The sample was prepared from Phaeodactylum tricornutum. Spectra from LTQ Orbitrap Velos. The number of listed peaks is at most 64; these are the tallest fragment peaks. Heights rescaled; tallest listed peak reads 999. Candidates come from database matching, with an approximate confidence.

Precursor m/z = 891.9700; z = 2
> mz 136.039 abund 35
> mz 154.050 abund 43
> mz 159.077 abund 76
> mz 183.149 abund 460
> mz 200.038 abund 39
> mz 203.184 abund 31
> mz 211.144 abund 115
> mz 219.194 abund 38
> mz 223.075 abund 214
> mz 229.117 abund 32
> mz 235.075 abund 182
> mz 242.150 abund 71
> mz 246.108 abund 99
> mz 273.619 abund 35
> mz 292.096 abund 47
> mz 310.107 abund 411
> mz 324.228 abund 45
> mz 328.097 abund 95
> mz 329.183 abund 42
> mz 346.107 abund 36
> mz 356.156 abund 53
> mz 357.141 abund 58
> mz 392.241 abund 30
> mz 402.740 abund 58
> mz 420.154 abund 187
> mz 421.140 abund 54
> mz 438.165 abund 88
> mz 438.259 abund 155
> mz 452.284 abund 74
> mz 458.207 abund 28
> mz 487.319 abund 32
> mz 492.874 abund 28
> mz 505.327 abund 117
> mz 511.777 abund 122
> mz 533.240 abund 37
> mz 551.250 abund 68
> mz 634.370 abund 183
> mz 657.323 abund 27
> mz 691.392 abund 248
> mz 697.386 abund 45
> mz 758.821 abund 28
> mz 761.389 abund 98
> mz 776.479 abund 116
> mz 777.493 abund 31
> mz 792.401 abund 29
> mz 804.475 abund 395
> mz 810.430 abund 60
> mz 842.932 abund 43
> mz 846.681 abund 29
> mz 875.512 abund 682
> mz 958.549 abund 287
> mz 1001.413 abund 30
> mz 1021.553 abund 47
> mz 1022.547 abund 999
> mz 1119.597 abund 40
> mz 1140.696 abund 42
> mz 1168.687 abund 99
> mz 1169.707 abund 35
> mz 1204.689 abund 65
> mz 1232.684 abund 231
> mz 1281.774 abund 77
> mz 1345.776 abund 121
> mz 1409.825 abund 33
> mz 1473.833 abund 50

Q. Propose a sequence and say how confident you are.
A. (itraq8)-SLEGIAM(ox)PILQSM(ox)G (prob. 99%)

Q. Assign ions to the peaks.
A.
m/z 1022.547: b7
m/z 875.512: b6
m/z 183.149: internal-PI-CO
m/z 310.107: y3
m/z 804.475: b5
m/z 958.549: b7-CH4SO
m/z 691.392: b4
m/z 1232.684: b9
m/z 223.075: y2
m/z 420.154: y4-H2O
m/z 634.370: b3
m/z 235.075: internal-SM(ox)
m/z 1345.776: b10
m/z 505.327: b2
m/z 776.479: a5
m/z 211.144: internal-PI
m/z 246.108: y3-CH4SO
m/z 1168.687: b9-CH4SO
m/z 761.389: y7
m/z 438.165: y4
m/z 1281.774: b10-CH4SO
m/z 159.077: y2-CH4SO
m/z 452.284: internal-PILQ
m/z 242.150: internal-LQ
m/z 551.250: y5
m/z 1204.689: a9
m/z 421.140: y4-NH3
m/z 1473.833: b11
m/z 292.096: y3-H2O
m/z 697.386: y7-CH4SO
m/z 324.228: internal-PIL
m/z 329.183: internal-LQS
m/z 1119.597: b8
m/z 533.240: y5-H2O
m/z 1169.707: b9-CH4SO 13C
m/z 1409.825: b11-CH4SO
m/z 487.319: b2-H2O
m/z 777.493: a5 13C
m/z 392.241: b1

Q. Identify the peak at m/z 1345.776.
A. For m/z 1345.776, the assignment is b10: the first 10 residues (SLEGIAMPIL), charge 1+.

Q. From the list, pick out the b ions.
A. b1, b2, b3, b4, b5, b6, b7, b8, b9, b10 and b11.

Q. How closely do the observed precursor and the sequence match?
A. The m/z calculates to 891.9678, so the error is +2.5 ppm.

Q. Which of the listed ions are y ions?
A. y2, y3, y4, y5 and y7.